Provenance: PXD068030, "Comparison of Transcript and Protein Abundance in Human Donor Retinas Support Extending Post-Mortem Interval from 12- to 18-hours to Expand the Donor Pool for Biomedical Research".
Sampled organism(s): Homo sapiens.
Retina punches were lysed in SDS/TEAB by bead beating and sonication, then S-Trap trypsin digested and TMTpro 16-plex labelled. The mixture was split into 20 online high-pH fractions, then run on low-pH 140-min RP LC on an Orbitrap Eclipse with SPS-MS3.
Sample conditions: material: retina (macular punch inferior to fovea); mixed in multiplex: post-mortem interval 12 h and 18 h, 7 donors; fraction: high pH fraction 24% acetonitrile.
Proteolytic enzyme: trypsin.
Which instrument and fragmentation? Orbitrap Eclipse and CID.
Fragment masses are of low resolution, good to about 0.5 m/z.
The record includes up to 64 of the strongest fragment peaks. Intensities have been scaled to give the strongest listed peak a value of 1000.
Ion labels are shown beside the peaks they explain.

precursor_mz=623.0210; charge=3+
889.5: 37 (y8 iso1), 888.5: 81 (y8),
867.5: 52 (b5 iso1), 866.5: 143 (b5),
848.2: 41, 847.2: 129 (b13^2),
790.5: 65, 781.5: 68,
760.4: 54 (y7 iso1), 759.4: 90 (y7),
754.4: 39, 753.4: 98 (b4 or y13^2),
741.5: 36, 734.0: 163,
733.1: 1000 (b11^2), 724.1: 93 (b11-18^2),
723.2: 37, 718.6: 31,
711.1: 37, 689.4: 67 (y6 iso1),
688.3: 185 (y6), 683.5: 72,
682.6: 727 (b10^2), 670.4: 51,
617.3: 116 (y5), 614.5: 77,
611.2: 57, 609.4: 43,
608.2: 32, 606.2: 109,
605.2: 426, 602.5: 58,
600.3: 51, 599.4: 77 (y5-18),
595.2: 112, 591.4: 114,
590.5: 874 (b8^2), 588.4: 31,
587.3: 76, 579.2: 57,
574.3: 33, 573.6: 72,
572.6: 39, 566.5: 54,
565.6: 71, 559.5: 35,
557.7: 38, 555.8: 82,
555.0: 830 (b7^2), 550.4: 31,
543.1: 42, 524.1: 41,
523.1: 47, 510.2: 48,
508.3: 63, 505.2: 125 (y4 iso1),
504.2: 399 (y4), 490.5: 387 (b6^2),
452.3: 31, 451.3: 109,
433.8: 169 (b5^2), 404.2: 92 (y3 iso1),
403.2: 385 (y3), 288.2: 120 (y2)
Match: [+304.2071]-GEYVLLEAALTDLR
Estimated probability: 99%
PTMs: a TMTpro tag on the N-terminus; Elemental formula: C78[13C]7H140N18[15N]2O26; Mass error: -0.6 ppm; Share of listed intensity explained: 70%; Backbone bonds with an ion: 9 of 13; Source protein: Sushi domain-containing protein 2 (SUSD2, Q9UGT4); Species: Homo sapiens; Residues whose order the peaks leave open: G1-L5